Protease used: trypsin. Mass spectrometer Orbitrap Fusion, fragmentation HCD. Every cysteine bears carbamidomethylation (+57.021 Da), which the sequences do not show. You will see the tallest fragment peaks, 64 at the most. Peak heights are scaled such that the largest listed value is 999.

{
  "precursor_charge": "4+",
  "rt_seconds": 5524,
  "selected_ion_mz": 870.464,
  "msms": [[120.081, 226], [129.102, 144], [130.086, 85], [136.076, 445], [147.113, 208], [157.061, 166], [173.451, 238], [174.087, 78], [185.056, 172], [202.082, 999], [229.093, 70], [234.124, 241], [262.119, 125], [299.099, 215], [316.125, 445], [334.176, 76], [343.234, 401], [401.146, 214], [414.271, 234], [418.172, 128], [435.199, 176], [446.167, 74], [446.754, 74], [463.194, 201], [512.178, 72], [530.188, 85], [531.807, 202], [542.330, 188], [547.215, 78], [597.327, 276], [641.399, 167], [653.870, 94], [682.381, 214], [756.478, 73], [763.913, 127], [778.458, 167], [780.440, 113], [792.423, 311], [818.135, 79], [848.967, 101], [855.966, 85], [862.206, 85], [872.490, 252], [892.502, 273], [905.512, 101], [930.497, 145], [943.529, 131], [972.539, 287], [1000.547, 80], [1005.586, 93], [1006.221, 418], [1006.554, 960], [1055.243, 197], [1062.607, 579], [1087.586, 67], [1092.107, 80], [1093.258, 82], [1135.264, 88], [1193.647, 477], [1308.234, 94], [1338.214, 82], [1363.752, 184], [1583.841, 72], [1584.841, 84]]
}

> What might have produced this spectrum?
- SNNFTSNVYIRPLIYLGYGIMGLNHVQAPVK - confident

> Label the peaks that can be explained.
* 120.081 = immonium F
* 129.102 = y1-H2O
* 130.086 = y1-NH3
* 136.076 = immonium Y
* 147.113 = y1
* 174.087 = a2
* 185.056 = b2-NH3
* 202.082 = b2
* 229.093 = int. NN
* 234.124 = int. NF-CO
* 262.119 = int. NF
* 299.099 = b3-NH3
* 316.125 = b3
* 334.176 = int. YLG
* 343.234 = y3
* 414.271 = y4
* 435.199 = a4
* 446.167 = b4-NH3
* 446.754 = y8²⁺
* 463.194 = b4
* 531.807 = y10²⁺
* 542.330 = y5
* 547.215 = b5-NH3
* 597.327 = y11²⁺
* 641.399 = y6
* 653.870 = y12²⁺
* 682.381 = y13²⁺
* 763.913 = y14²⁺
* 778.458 = y7
* 780.440 = y21³⁺
* 792.423 = y15²⁺
* 818.135 = y22³⁺
* 848.967 = y16²⁺
* 872.490 = y23³⁺
* 892.502 = y8
* 905.512 = y24³⁺
* 930.497 = y17²⁺
* 943.529 = y25³⁺
* 972.539 = y26³⁺
* 1005.586 = y9
* 1006.221 = y27³⁺
* 1006.554 = y27³⁺+i
* 1055.243 = y28³⁺
* 1062.607 = y10
* 1092.107 = y20²⁺
* 1093.258 = y29³⁺
* 1193.647 = y11
* 1308.234 = y23²⁺
* 1363.752 = y13
* 1583.841 = y15
* 1584.841 = y15+i

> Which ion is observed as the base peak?
m/z 202.082 represents b2, namely the first 2 residues (SN), charge 1+.

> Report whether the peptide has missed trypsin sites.
It has none.

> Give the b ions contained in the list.
b2, b3 and b4.